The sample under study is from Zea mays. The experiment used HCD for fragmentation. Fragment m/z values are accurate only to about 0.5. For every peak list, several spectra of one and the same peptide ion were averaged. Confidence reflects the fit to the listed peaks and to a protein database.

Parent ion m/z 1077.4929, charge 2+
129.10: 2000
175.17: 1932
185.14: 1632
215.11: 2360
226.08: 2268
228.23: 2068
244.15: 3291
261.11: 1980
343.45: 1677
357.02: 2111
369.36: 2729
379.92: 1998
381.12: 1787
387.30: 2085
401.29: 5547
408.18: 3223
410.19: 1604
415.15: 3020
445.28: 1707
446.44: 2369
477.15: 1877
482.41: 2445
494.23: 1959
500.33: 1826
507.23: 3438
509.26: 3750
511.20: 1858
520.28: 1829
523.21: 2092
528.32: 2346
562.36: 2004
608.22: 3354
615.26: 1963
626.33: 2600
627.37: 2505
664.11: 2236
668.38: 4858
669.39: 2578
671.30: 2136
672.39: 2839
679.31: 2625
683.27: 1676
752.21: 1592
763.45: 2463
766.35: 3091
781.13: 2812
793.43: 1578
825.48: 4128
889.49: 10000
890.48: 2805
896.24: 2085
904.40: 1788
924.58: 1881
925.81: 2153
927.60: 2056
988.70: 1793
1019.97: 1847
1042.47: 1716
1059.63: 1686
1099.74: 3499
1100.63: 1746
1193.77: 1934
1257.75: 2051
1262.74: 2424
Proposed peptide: DGQNLDSS(+79.97)PTAVPLAVTM(+15.99)NK
Match confidence: 80%
Alternative assignments: DGQNLDS(+79.97)SPTAVPLAVTM(+15.99)NK [15%]
Fragment annotation, taking the likeliest candidate: y2 +NK = 261.11, y3 +M(+15.99) = 408.18, y4 +T = 509.26, y5 +V = 608.22, y6 +A = 679.31, y8 +PL = 889.49, y10 +AV = 1059.63, y12 +PT = 1257.75, y17++ = 927.60, y19++ +GQ = 1019.97, b4 = 415.15, b5 +L = 528.32, y1-H2O = 129.10, y2-NH3 = 244.15, b5-NH3 = 511.20, b6-NH3 = 626.33, a5 = 500.33, a6 = 615.26, y8 isotope = 890.48